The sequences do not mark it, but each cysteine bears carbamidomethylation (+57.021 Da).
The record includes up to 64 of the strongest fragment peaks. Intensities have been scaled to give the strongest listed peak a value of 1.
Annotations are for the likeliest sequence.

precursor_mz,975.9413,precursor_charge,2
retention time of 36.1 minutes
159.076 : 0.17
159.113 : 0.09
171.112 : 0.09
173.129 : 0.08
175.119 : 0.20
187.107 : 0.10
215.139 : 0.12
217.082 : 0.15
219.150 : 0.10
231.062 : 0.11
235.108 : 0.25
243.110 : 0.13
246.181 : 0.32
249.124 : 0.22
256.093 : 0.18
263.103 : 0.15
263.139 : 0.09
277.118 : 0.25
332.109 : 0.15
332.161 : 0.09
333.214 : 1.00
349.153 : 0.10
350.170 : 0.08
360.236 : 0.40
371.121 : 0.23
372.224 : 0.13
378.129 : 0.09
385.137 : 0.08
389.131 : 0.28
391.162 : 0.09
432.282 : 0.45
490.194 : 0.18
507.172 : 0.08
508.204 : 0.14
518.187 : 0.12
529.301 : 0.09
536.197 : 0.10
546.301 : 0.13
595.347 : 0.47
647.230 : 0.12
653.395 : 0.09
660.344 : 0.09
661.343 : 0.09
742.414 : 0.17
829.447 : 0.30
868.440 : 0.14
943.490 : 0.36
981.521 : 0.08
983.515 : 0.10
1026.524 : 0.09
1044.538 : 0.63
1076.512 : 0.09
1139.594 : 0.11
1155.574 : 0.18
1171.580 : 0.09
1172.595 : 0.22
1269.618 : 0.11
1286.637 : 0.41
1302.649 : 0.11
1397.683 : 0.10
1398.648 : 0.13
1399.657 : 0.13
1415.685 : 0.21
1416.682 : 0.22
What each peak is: 246.181 is y2, 333.214 is y3, 432.282 is y4, 595.347 is y5, 742.414 is y6, 829.447 is y7, 943.490 is y8, 1044.538 is y9, 1172.595 is y10, 1286.637 is y11, 1415.685 is y12, 159.076 is b2, 389.131 is b4, 536.197 is b5, 1026.524 is y9-H2O, 1155.574 is y10-NH3, 1269.618 is y11-NH3, 1397.683 is y12-H2O, 1398.648 is y12-NH3, 256.093 is b3-H2O, 371.121 is b4-H2O, 518.187 is b5-H2O, 647.230 is b6-H2O, 508.204 is a5, 159.113 is internal VS-CO, 187.107 is internal VS, 217.082 is internal TD, 231.062 is internal DD, 235.108 is internal SF, 243.110 is internal NQ, 249.124 is internal FE-CO, 263.103 is internal DF, 263.139 is internal YV, 277.118 is internal FE, 332.109 is internal TDD, 332.161 is internal YVS-H2O, 349.153 is internal NSF, 350.170 is internal YVS, 378.129 is internal DDF, 391.162 is internal FEN, 507.172 is internal DDFE, 1399.657 is y12-NH3 iso1, 1416.682 is y12 iso1
Candidate peptides:
1. GTDDFENQTNSFYVSVK (prob. 99%)
Elemental formula: C85H123N21O32
Calculated mass: 1949.8643 Da
Mass error: +1.9 ppm
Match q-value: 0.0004
Protein: T9SS sorting signal type C domain-containing protein (Fjoh_0803, A5FLT3)
Residues: 1030-1046
Protein's organism: Flavobacterium johnsoniae
Precursor neutral mass: 1949.868 Da
Specificity: one end was not made by the enzyme
Order not shown by the fragments: G1-T2, V16-K17

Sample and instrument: Sample source (organism): Flavobacterium johnsoniae UW101. Sample conditions: strain: UW101; extract: SDS-PAGE gel bands, trypsin digest. Protease: trypsin. MS/MS acquired on Orbitrap Fusion Lumos.